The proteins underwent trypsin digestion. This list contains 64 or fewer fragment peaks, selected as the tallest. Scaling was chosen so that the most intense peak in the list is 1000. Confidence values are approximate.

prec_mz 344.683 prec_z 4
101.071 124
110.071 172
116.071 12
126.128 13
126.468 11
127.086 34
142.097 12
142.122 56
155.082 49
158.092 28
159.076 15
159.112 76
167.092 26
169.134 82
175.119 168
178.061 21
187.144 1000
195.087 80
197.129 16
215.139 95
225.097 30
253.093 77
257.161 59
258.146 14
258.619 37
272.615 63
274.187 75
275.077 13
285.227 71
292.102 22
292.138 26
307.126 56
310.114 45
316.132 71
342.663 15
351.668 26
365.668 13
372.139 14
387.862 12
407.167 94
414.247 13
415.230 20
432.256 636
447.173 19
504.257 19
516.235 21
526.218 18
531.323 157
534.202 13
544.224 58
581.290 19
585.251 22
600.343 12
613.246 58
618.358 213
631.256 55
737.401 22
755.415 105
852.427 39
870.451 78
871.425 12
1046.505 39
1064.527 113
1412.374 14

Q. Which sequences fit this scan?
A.
1. TLPGHDHSVSAVR 0.99

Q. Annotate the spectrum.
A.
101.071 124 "?"
110.071 172 "imm H"
116.071 12 "?"
126.128 13 "?"
126.468 11 "?"
127.086 34 "int PG-CO"
142.097 12 "?"
142.122 56 "?"
155.082 49 "int PG"
158.092 28 "y1-NH3"
159.076 15 "int SA"
159.112 76 "?"
167.092 26 "int GH-CO"
169.134 82 "?"
175.119 168 "y1"
178.061 21 "?"
187.144 1000 "a2"
195.087 80 "int GH"
197.129 16 "b2-H2O"
215.139 95 "b2"
225.097 30 "int HS"
253.093 77 "int HD"
257.161 59 "y2-NH3"
258.146 14 "int VSA"
258.619 37 "?"
272.615 63 "?"
274.187 75 "y2"
275.077 13 "?"
285.227 71 "?"
292.102 22 "?"
292.138 26 "int PGH"
307.126 56 "?"
310.114 45 "int GHD"
316.132 71 "?"
342.663 15 "?"
351.668 26 "?"
365.668 13 "?"
372.139 14 "?"
387.862 12 "y11(3+)"
407.167 94 "int PGHD"
414.247 13 "y4-H2O"
415.230 20 "y4-NH3"
432.256 636 "y4"
447.173 19 "int GHDH"
504.257 19 "y9(2+)"
516.235 21 "?"
526.218 18 "?"
531.323 157 "y5"
534.202 13 "?"
544.224 58 "int PGHDH"
581.290 19 "y11(2+)"
585.251 22 "?"
600.343 12 "y6-H2O"
613.246 58 "?"
618.358 213 "y6"
631.256 55 "int PGHDHS"
737.401 22 "y7-H2O"
755.415 105 "y7"
852.427 39 "y8-H2O"
870.451 78 "y8"
871.425 12 "?"
1046.505 39 "y10-H2O"
1064.527 113 "y10"
1412.374 14 "?"

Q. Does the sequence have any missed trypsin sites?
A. No missed sites.

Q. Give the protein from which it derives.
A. Nuclear distribution protein PAC1 (PAC1, A0A8S8ZPS6), residues 204 to 216.